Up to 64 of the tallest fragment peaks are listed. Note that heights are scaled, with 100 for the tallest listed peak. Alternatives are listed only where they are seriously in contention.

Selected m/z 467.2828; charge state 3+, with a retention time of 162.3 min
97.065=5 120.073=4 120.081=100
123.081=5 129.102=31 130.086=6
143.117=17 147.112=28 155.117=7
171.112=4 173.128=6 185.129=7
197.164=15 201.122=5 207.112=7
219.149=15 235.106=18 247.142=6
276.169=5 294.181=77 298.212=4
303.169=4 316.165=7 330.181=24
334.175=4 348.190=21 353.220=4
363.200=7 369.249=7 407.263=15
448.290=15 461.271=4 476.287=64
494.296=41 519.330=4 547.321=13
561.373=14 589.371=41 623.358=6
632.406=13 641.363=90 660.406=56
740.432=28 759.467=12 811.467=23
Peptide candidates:
#1 KYAILAVFSIFK (0.99)
Mass error: -0.7 ppm
Cleavages seen: 9 of 11
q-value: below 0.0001
Source protein: Coatomer subunit beta (SEC26, P41810)
Position in protein: 155-166
Protein's organism: Saccharomyces cerevisiae
Precursor neutral mass: 1398.827 Da
Fragment annotation: 120.081 is immonium F, 129.102 is y(1)-H2O, 130.086 is y(1)-NH3, 143.117 is internal AV-CO, 147.112 is y(1), 171.112 is internal AV, 173.128 is internal SI-CO, 185.129 is internal AI, 201.122 is internal SI, 207.112 is internal YA-CO, 219.149 is internal VF-CO, 235.106 is internal YA, 247.142 is internal VF, 276.169 is y(2)-H2O, 294.181 is y(2), 298.212 is internal AIL, 316.165 is internal VFS-H2O, 334.175 is internal VFS, 348.190 is internal YAI, 363.200 is b(3), 369.249 is internal AILA, 407.263 is y(3), 448.290 is a(4), 461.271 is internal YAIL, 476.287 is b(4), 494.296 is y(4), 561.373 is a(5), 589.371 is b(5), 623.358 is y(5)-H2O, 632.406 is a(6), 641.363 is y(5), 660.406 is b(6), 740.432 is y(6), 759.467 is b(7), 811.467 is y(7)

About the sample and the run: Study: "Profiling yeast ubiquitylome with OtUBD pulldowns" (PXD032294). Sample: Saccharomyces cerevisiae. Conditions of this sample: material: whole cell lysate, affinity pulldown eluate; medium: YPD; time: mid-exponential phase. Protease used: trypsin. Instrument | Q Exactive.